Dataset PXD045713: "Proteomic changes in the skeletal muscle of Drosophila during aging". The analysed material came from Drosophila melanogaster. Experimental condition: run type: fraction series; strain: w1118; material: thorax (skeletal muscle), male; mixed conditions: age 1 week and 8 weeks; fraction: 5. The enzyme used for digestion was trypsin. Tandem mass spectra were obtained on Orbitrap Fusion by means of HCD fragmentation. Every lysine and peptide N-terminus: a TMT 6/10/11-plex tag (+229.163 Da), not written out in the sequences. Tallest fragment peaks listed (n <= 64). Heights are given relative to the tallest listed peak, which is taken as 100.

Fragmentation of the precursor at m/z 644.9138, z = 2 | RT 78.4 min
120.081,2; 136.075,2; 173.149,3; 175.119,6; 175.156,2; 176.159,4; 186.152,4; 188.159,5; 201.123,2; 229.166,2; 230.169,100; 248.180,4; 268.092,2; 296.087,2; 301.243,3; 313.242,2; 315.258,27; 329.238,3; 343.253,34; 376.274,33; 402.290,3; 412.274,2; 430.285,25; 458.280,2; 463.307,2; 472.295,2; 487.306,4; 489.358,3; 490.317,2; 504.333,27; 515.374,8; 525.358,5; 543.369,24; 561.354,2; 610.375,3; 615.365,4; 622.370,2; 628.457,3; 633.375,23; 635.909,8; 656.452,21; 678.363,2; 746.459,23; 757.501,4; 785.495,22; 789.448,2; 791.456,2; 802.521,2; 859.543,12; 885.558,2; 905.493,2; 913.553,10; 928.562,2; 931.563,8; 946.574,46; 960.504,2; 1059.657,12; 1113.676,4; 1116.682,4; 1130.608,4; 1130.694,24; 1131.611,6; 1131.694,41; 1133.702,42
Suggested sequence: ISLLEQK [99%]
Mods: only the fixed ones | Molecular formula: C53[13C]8H107N11[15N]2O16 | Bonds covered: 6 of 6 | Protein match: RH02160p (Tsp42En, Q7JYY8) | Position in protein: 124-130 | Protein's organism: Drosophila melanogaster | Stretches of unproven order: none
Peak labels: 201.12: internal SL, 230.17: tag ion, 315.26: a1, 343.25: b1, 376.27: y1, 402.29: a2, 412.27: b2-H2O, 430.29: b2, 487.31: y2-NH3, 504.33: y2, 515.37: a3, 525.36: b3-H2O, 543.37: b3, 615.37: y3-H2O, 628.46: a4, 633.38: y3, 635.91: precursor-H2O++, 656.45: b4, 746.46: y4, 757.50: a5, 785.50: b5, 859.54: y5, 885.56: a6, 913.55: b6, 928.56: y6-H2O, 946.57: y6